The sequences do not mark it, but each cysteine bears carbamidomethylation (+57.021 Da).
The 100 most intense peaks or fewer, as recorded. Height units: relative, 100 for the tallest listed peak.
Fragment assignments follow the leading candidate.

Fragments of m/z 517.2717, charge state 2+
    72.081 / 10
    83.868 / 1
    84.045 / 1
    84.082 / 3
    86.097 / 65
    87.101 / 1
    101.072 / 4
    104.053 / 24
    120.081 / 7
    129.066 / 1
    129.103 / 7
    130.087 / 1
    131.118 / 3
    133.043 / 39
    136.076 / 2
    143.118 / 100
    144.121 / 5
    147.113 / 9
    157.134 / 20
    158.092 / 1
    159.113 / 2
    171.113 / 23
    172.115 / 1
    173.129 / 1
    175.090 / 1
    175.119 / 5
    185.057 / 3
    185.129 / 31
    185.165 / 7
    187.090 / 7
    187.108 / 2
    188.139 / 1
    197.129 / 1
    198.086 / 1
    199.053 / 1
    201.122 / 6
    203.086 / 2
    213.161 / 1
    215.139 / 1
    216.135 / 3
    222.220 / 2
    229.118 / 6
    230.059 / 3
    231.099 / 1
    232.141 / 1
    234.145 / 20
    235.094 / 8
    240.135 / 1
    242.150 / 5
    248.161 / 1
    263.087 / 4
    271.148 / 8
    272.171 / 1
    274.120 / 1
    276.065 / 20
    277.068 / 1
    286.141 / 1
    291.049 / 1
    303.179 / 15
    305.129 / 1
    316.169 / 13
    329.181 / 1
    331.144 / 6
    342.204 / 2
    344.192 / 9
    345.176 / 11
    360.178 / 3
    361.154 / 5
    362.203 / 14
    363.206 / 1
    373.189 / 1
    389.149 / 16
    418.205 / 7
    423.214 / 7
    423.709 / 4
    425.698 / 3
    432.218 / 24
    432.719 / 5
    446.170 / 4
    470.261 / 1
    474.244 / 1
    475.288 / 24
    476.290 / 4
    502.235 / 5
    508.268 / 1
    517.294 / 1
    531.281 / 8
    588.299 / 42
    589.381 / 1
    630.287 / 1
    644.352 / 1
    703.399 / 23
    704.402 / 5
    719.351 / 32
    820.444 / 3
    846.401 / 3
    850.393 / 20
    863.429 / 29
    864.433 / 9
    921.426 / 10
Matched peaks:
y1 +K 147.113
y2 +S 234.145
y3 +Q 362.203
y4 +L 475.288
y6 +DI 703.399
y7 +C 863.429
y7^2 432.218
b2 +GL 171.113
b3 +C 331.144
b4 +D 446.170
y1-H2O 129.103
y1-NH3 130.087
y2-H2O 216.135
y3-H2O 344.192
y3-NH3 345.176
y7-NH3 846.401
y7-H2O^2 423.214
y7-NH3^2 423.709
a2 143.118
parent-H2O^2 508.268
internal DI-CO 201.122
internal DI 229.118
internal LQ 242.150
internal LC 274.120
internal CD 276.065
internal LQS 329.181
internal DIL 342.204
internal LCD 389.149
internal DILQ 470.261
internal LCDI 502.235
imm(Q-NH3) 84.045
imm(K-NH3) 84.082
imm(L/I) 86.097
imm(Q) 101.072
imm(C(cam)) 133.043
imm(L/I) isotope 87.101
a2 isotope 144.121
b2 isotope 172.115
internal CD isotope 277.068
y3 isotope 363.206
y7^2 isotope 432.719
y4 isotope 476.290
y6 isotope 704.402
y7 isotope 864.433
Peptide call: GLCDILQSK
Confidence in the match: 0.99
Mods: only the fixed ones
Chemical formula: C43H76N12O15S
Bond coverage: 7 of 8
Protein match: Neurochondrin-like protein (PSYICH_LOCUS10951, A0A9P0GHT7)
Species: Psylliodes chrysocephalus
Precursor neutral mass: 1032.529 Da

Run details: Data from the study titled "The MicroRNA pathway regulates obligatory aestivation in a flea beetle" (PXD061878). The sample is from Psylliodes chrysocephalus. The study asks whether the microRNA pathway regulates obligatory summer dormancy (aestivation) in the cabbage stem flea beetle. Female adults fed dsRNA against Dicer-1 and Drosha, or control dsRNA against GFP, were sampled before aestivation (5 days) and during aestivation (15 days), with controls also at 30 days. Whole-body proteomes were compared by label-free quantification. Experimental condition: material: whole body, adult females (pool of 4). Cleaved with trypsin. Fragment spectra were generated by HCD and measured on Q Exactive.